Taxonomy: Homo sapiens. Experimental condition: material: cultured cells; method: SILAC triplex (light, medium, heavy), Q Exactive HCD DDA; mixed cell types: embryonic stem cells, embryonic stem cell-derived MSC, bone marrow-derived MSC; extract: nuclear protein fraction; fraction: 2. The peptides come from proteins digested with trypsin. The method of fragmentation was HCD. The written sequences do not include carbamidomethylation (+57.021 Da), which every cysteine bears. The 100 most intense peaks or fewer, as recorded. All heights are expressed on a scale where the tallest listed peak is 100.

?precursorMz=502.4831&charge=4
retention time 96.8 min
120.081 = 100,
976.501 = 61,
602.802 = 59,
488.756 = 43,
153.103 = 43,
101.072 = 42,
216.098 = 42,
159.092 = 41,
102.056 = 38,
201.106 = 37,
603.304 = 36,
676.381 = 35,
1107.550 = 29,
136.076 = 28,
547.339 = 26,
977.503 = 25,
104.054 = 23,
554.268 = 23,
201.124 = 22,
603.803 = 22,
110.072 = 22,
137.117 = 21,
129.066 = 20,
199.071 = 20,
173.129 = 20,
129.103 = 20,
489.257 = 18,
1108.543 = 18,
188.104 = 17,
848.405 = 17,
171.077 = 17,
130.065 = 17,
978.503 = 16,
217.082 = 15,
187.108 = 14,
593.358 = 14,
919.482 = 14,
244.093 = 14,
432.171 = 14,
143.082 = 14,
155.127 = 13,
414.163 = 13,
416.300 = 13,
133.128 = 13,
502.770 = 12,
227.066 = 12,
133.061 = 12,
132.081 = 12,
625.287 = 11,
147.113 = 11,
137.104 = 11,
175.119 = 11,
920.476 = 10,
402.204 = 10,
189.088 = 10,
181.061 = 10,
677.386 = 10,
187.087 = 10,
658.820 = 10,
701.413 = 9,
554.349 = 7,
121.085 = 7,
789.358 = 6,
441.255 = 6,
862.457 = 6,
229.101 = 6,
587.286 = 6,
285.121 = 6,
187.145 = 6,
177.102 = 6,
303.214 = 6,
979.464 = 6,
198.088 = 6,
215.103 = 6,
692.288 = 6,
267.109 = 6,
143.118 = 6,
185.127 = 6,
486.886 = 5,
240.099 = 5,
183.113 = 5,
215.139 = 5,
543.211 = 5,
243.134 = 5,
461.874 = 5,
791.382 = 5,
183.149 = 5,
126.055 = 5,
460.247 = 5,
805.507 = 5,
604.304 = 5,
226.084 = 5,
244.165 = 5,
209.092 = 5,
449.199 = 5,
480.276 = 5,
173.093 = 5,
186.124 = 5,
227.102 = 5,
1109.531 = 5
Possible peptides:
- NTSEQDQPMGGWEMIRK | 99%
Modified residues: none | Chemical formula: C83H131N25O29S2 | Calculated mass: 2005.8986 Da | Error: +2.3 ppm | Matched intensity: 47% | Organism: Homo sapiens | Precursor neutral mass: 2005.903 Da | Order taken from the database: N1-T2, S3-E4, Q5-Q7
Peak assignments:
- 976.501: y8
- 602.802: y10++
- 488.756: y8++
- 101.072: imm Q
- 216.098: b2
- 159.092: imm W
- 102.056: imm E
- 603.304: y10++ isotope
- 676.381: y5
- 1107.550: y9
- 547.339: y4
- 977.503: y8 isotope
- 104.054: imm M
- 603.803: y10++ 2nd isotope
- 199.071: b2-NH3
- 129.103: y1-H2O
- 489.257: y8++ isotope
- 188.104: a2
- 978.503: y8 2nd isotope
- 919.482: y7
- 432.171: b4
- 414.163: b4-H2O
- 416.300: y3
- 147.113: y1
- 402.204: y10+++
- 677.386: y5 isotope
- 862.457: y6
- 285.121: b3-H2O
- 303.214: y2
- 198.088: b2-H2O
- 543.211: b5-NH3
- 460.247: y7++
- 604.304: y10++ 3rd isotope